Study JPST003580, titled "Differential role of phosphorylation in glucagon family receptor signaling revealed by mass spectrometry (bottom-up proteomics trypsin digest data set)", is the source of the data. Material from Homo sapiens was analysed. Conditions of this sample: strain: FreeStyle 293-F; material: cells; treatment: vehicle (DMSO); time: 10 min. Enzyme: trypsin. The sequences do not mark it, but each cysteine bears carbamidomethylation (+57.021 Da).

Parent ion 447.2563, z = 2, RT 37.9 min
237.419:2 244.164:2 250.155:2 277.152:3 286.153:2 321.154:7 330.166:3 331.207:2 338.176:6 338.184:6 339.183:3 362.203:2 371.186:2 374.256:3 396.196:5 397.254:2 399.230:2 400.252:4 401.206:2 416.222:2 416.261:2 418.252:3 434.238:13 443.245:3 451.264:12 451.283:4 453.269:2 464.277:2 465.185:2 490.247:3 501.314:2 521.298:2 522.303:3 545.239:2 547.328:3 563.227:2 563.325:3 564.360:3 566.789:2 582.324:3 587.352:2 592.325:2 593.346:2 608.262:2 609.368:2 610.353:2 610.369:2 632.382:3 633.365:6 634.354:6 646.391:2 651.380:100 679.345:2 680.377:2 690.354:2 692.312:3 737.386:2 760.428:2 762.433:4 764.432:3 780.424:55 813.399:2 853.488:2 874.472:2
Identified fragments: 338.184 is y2 | 451.264 is y3 | 564.360 is y4 | 651.380 is y5 | 780.424 is y6 | 330.166 is b3 | 443.245 is b4 | 321.154 is y2-NH3 | 434.238 is y3-NH3 | 547.328 is y4-NH3 | 633.365 is y5-H2O | 634.354 is y5-NH3 | 277.152 is internal-LY
Hits:
1) IESLLYR (prob. 0.99)
Modified residues: none
Elemental formula: C41H68N10O12
Precursor error: -4.2 ppm
Matched intensity: 63%
Bonds covered: 5 of 6
Protein match: Probable helicase with zinc finger domain (HELZ, P42694)
Location: 57-63
Species: Homo sapiens
Precursor neutral mass: 892.498 Da
Order taken from the database: Y6-R7